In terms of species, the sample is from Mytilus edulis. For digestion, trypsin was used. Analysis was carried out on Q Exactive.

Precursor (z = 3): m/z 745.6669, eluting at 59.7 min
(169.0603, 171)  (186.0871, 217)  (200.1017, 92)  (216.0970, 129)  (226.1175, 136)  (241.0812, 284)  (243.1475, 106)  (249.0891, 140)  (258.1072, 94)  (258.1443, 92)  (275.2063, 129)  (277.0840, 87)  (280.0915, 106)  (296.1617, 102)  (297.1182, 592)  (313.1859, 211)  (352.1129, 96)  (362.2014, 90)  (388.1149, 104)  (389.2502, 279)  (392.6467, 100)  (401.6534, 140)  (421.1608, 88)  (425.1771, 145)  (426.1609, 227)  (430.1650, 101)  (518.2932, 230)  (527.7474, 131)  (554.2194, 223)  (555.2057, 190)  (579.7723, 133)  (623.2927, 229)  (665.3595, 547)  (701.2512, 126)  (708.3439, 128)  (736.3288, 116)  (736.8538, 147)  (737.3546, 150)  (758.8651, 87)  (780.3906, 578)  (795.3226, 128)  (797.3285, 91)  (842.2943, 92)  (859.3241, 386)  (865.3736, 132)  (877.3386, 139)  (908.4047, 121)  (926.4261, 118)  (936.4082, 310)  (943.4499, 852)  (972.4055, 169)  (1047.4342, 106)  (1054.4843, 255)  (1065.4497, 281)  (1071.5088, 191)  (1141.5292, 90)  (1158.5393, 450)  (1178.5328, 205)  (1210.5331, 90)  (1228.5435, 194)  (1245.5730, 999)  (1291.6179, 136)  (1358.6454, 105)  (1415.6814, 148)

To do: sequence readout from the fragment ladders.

The neutral mass of the precursor (m/z 745.6669, 3+) is 2233.979 Da.

Series: y; read from: C-terminus; start: water plus a proton (19.018):
y2 275.2063: +256.1885 = tentatively K + K
y3 389.2502: +114.0439 = N
y4 518.2932: +129.0430 = E
y5 665.3595: +147.0663 = F
y6 780.3906: +115.0311 = D
y7 943.4499: +163.0593 = Y
y8 1071.5088: +128.0589 = Q
y9 1158.5393: +87.0305 = S
y10 1245.5730: +87.0337 = S
y11 1358.6454: +113.0724 = L/I
y12 1415.6814: +57.0360 = G
From the last y ion to the intact peptide (MH+): 819.30 = a stretch that the mass alone does not identify

b series | from N-terminus | start H+ (1.007):
b2 186.0871: +185.0798 = a gap that may be A + N, or G + Q (this step gives no order)
b 877.3386: +691.2515 = a stretch that the mass alone does not identify

Given the precursor mass, the b ion at 186.0871 and the y ion at 1415.6814 break bonds that are 634.22 apart: a stretch that the mass alone does not identify

Partial sequence: [gap 185.0798][gap 634.22]GLSSQYDFEN[gap 256.1885]. I and L are not distinguished.

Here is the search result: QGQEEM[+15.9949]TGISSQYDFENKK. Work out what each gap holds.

185.0798 Da is QG, whose residues add up to 185.080.
634.22 Da is QEEM[+15.9949]T, whose residues add up to 634.227.
256.1885 Da is KK, whose residues add up to 256.190.
Peptide mass: 2233.980 Da (calculated).

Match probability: 99%
Labelled peaks:
275.2063 y2
389.2502 y3
518.2932 y4
665.3595 y5
780.3906 y6
943.4499 y7
1071.5088 y8
1158.5393 y9
579.7723 y9++
1245.5730 y10
623.2927 y10++
1358.6454 y11
1415.6814 y12
708.3439 y12++
758.8651 y13++
186.0871 b2
877.3386 b8
926.4261 y7-NH3
1054.4843 y8-NH3
527.7474 y8-NH3++
1228.5435 y10-NH3
169.0603 b2-NH3
297.1182 b3-NH3
425.1771 b4-H2O
426.1609 b4-NH3
554.2194 b5-H2O
555.2057 b5-NH3
701.2512 b6-H2O
859.3241 b8-H2O
972.4055 b9-H2O
216.0970 int SQ
249.0891 int M[+15.9949]T
258.1072 int QE
258.1443 int GIS
277.0840 int EM[+15.9949]